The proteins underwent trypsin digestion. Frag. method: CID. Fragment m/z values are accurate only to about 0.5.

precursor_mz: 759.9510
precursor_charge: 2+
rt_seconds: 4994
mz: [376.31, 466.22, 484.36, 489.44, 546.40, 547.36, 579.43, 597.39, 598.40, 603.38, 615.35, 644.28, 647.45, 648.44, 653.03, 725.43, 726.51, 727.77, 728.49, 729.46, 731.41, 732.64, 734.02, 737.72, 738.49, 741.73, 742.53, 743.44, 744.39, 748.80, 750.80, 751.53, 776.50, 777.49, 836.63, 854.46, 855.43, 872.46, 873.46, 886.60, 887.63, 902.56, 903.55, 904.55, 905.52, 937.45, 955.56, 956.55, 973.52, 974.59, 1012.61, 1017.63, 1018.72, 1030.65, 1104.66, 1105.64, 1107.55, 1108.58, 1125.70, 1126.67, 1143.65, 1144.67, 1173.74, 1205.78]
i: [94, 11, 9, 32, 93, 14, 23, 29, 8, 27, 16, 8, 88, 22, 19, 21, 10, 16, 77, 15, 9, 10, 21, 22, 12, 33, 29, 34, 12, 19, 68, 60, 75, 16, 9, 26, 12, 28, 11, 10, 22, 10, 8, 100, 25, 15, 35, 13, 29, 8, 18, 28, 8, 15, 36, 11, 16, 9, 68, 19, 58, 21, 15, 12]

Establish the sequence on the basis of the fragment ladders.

Neutral precursor mass: 1517.887 Da, from m/z 759.9510 at charge 2+.

For the y series, read from the C-terminus and start from water plus a proton (19.018):
y1 376.31: +357.29 = K(+229.16)
y2 489.44: +113.13 = L/I
y3 546.40: +56.96 = G
y4 647.45: +101.05 = T
y5 776.50: +129.05 = E
y6 904.55: +128.05 = Q
y7 1017.63: +113.08 = L/I
y8 1104.66: +87.03 = S
y9 1205.78: +101.12 = T
MH+ minus the last y ion: 313.11 = a gap of unknown composition

For the b series, read from the N-terminus and start from a proton (1.007):
b(n) 615.35: +614.34 = a gap of unknown composition
b(n) 743.44: +128.09 = Q
b(n) 872.46: +129.02 = E
b(n) 973.52: +101.06 = T
b(n) 1030.65: +57.13 = G
b(n) 1143.65: +113.00 = L/I
How far from the last b ion to MH+ minus water? 357.23 = K(+229.16)

These singly charged ions give only part of the sequence: (313.11 Da)TSLQETGLK[TMT6plex]. Mass does not tell L from I, so L stands for either.

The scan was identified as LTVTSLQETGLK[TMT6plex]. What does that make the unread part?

313.11 Da is LTV, whose residues add up to 313.200.
Peptide mass: 1517.887 Da (calculated).

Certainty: 0.99
Peaks accounted for: {"376.31": "y(1)", "489.44": "y(2)", "546.40": "y(3)", "647.45": "y(4)", "776.50": "y(5)", "904.55": "y(6)", "1017.63": "y(7)", "1104.66": "y(8)", "1205.78": "y(9)", "603.38": "y(9)++", "653.03": "y(10)++", "615.35": "b(6)", "743.44": "b(7)", "872.46": "b(8)", "973.52": "b(9)", "1030.65": "b(10)", "1143.65": "b(11)", "484.36": "b(5)-H2O", "597.39": "b(6)-H2O", "725.43": "b(7)-H2O", "854.46": "b(8)-H2O", "955.56": "b(9)-H2O", "1012.61": "b(10)-H2O", "750.80": "prec-H2O++", "547.36": "y(3) isotope", "648.44": "y(4) isotope", "726.51": "b(7)-H2O isotope", "744.39": "b(7) isotope", "777.49": "y(5) isotope", "873.46": "b(8) isotope", "905.52": "y(6) isotope", "974.59": "b(9) isotope", "1018.72": "y(7) isotope", "1105.64": "y(8) isotope", "1144.67": "b(11) isotope"}